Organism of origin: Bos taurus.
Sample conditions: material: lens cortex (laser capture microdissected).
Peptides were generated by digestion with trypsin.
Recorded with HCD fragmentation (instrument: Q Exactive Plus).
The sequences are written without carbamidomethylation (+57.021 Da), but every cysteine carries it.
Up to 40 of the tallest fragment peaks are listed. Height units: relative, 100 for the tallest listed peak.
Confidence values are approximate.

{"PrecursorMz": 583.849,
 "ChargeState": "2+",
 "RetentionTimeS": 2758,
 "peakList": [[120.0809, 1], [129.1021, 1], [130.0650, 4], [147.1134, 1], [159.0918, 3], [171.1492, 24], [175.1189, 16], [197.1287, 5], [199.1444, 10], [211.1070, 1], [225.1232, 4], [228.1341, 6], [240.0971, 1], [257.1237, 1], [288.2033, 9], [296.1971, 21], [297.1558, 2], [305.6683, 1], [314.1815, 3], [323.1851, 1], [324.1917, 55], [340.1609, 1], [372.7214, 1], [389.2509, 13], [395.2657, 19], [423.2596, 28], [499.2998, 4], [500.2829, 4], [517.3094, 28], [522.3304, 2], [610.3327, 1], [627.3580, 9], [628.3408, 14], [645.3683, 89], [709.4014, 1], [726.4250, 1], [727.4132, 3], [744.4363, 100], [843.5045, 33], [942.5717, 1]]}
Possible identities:
1. (pyro)-QLVVVQQTLR, 0.99
Mods: cyclisation to pyroglutamate on the N-terminus; Molecular formula: C52H91N15O15; Cleavages seen: 8 of 9; Protein match: Filensin (BFSP1, Q06002); Measured neutral mass: 1165.683 Da
Peak annotations:
171.1492  internal-VV-CO
175.1189  y1
197.1287  a2
199.1444  internal-VV
225.1232  b2
228.1341  internal-VQ
257.1237  internal-QQ
288.2033  y2
296.1971  a3
314.1815  y5-H2O^2
323.1851  y5^2
324.1917  b3
372.7214  y6^2
389.2509  y3
395.2657  a4
423.2596  b4
499.2998  y4-H2O
500.2829  y4-NH3
517.3094  y4
522.3304  b5
627.3580  y5-H2O
628.3408  y5-NH3
645.3683  y5
726.4250  y6-H2O
727.4132  y6-NH3
744.4363  y6
843.5045  y7
942.5717  y8